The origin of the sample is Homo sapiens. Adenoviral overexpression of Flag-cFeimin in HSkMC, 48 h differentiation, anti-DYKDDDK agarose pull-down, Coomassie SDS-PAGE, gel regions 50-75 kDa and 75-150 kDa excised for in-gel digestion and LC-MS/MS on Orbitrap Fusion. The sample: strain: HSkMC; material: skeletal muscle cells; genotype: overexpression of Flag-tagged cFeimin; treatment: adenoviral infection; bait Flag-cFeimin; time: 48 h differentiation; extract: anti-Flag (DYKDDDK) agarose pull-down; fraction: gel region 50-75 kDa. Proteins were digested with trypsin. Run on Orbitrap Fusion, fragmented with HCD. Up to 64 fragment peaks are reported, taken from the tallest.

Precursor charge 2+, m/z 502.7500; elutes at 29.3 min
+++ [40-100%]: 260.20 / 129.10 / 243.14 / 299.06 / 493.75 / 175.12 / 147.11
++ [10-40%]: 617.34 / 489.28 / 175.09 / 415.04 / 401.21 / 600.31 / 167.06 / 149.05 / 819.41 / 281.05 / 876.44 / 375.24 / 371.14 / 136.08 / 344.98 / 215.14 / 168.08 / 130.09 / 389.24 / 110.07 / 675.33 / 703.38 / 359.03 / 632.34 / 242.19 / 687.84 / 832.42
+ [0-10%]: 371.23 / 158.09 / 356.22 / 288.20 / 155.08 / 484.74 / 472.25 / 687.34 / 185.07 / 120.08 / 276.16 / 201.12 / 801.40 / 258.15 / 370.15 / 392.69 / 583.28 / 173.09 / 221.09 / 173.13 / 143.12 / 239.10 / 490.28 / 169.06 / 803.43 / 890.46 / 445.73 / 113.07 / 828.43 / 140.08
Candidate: QGW(ox)QNSIR
Certainty: leaning, 75%
Runners-up: none
Observed mass: 1003.485 Da
Peaks accounted for: 158.09 is a2; 168.08 is b2-H2O; 169.06 is b2-NH3; 175.12 is y1; 288.20 is y2; 370.15 is b3-H2O; 371.14 is b3-NH3; 375.24 is y3; 401.21 is y6-H2O^2+; 472.25 is y4-NH3; 489.28 is y4; 493.75 is precursor-H2O^2+; 600.31 is y5-NH3; 617.34 is y5; 801.40 is y6-H2O; 819.41 is y6; 876.44 is y7